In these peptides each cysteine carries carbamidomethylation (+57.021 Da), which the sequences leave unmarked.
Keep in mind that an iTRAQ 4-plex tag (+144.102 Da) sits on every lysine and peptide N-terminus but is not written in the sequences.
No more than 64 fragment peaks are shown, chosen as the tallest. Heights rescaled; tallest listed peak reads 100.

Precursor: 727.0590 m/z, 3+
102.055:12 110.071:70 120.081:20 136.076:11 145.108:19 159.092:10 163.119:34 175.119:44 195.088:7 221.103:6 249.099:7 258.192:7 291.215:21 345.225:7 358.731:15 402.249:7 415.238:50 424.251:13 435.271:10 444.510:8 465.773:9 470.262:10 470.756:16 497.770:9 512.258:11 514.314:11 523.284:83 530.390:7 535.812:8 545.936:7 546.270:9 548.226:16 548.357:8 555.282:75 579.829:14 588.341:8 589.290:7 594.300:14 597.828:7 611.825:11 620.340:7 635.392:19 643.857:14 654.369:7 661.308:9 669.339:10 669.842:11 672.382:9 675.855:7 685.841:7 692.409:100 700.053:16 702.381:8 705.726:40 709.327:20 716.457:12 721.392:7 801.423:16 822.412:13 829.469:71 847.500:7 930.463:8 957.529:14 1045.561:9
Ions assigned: 175.119 y1+; 435.271 y3+; 548.357 y4+; 635.392 y5+; 692.409 y6+; 829.469 y7+; 415.238 y7++; 957.529 y8+; 535.812 y9++; 258.192 b1+; 530.390 b2+; 716.457 b4+; 358.731 b4++; 847.500 b5+; 424.251 b5++; 497.770 b6++; 555.282 b7++; 611.825 b8++; 675.855 b9++; 470.262 y8-H2O++; 470.756 y8-NH3++; 1045.561 b7-CH4SO+; 705.726 precursor-CH4SO+++; 195.088 int HG; 102.055 imm(E); 110.071 imm(H); 120.081 imm(F); 145.108 whole tag
Likeliest peptide: LKGEMM(+15.99)DLQHGSLFLR (confident)
Mods: oxidation on M6 | Formula: C90[13C]6H159N25[15N]2O26S2 | Mass error: +0.9 ppm | Explained intensity: 59% | Bonds covered: 13 of 15 | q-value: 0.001 | Source protein: L-lactate dehydrogenase A chain (LDHA, P00338) | Taxon: Homo sapiens | Neutral mass: 2178.155 Da | Residues the ladder does not order: G3-E4, F14-L15

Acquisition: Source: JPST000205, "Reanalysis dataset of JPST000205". The specimen is from Homo sapiens. Conditions of this sample: strain: HCT116; material: cells; health: colorectal cancer; itraq mix: metastatic clone (116, 117) vs non-metastatic parent clone (114, 115). For digestion, trypsin was used. The measurements were made on LTQ Orbitrap Velos.